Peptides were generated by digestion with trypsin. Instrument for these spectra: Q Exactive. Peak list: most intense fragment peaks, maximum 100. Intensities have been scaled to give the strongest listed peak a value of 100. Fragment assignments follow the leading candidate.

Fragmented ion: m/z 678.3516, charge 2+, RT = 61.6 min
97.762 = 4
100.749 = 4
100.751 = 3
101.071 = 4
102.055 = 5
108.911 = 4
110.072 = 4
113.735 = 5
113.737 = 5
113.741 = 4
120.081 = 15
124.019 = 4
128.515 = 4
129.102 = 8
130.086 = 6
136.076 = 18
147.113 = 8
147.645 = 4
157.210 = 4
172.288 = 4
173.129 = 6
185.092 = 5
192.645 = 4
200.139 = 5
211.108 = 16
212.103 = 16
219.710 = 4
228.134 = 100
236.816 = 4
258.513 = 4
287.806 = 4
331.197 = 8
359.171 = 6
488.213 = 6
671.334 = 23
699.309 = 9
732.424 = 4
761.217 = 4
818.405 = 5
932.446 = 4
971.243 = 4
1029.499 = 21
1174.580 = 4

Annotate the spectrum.
147.113 y1 +K, 331.197 y3 +PS, 671.334 y6 +PQD, 818.405 y7 +F, 932.446 y8 +N, 1029.499 y9 +P, 228.134 b2 +LN, 129.102 y1-H2O, 130.086 y1-NH3, 211.108 b2-NH3, 200.139 a2, 185.092 int. PS, 212.103 int. PN, 359.171 int. PNF, 488.213 int. FPQD, 699.309 int. PNFPQD, 101.071 immonium Q, 120.081 immonium F

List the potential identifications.
  LNVPNFPQDPSK: secure

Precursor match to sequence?
m/z calculated: 678.3513. Resulting error: +0.4 ppm.